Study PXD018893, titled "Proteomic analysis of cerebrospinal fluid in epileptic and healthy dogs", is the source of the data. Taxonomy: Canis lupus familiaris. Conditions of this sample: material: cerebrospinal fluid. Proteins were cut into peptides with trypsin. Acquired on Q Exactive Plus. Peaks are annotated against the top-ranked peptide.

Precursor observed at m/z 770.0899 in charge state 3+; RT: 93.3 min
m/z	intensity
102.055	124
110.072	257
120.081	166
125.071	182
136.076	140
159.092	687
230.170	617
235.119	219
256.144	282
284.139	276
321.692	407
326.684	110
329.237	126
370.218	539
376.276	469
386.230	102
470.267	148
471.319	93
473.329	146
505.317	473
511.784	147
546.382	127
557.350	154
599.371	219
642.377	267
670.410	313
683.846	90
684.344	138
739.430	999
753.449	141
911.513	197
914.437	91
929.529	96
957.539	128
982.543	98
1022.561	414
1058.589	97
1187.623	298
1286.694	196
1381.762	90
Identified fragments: 376.276 [y1], 505.317 [y2], 642.377 [y3], 321.692 [y3++], 739.430 [y4], 370.218 [y4++], 1022.561 [y6], 511.784 [y6++], 599.371 [b4], 670.410 [b5], 957.539 [b7], 1058.589 [b8], 1187.623 [b9], 1286.694 [b10], 753.449 [b6-H2O], 235.119 [PH internal], 256.144 [PW-CO internal], 284.139 [PW internal], 102.055 [imm. E], 110.072 [imm. H], 159.092 [imm. W], 230.170 [whole tag]
Leading candidate: (tmt)-LGAQATWTEVPWPHEK(tmt)
Chance of being right: 0.99
Mods: a TMT 6/10/11-plex tag on the N-terminus and a TMT 6/10/11-plex tag on K16 | Calculated mass: 2307.2417 Da | Precursor mass error: +2.7 ppm | Matched intensity: 77% | Measured neutral mass: 2307.248 Da | Order taken from the database: L1-Q4, T6-W7, P11-W12